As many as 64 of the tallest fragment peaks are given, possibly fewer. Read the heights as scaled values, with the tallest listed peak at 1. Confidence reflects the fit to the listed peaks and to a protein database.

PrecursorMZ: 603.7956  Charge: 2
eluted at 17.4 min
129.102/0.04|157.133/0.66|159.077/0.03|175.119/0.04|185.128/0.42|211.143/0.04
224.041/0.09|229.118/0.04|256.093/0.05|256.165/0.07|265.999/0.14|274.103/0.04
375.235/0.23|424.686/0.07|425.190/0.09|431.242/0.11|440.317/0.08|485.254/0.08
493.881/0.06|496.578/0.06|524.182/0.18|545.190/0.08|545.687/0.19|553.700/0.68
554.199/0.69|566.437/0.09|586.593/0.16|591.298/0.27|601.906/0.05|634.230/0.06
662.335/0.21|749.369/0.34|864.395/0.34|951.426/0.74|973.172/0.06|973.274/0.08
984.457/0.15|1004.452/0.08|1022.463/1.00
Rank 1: ALASDSASDIEK (very high)
PTMs: none | Mass error: -0.8 ppm | Bond coverage: 6 of 11 | From protein: Dynein heavy chain (SS50377_14661, V6LX80) | Measured neutral mass: 1205.577 Da | Order not shown by the fragments: A1-L2, S8-K12
Matched peaks:
591.298 y5
662.335 y6
749.369 y7
864.395 y8
951.426 y9
1022.463 y10
185.128 b2
256.165 b3
129.102 y1-H2O
1004.452 y10-H2O
157.133 a2
159.077 internal AS
229.118 internal DI
256.093 internal ASD-H2O
274.103 internal ASD

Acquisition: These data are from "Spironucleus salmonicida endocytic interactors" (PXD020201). This sample is of Spironucleus salmonicida origin. The sample: extract: native anti-HA co-immunoprecipitation eluate. Proteolysis: trypsin. Instrument = Orbitrap Fusion Lumos.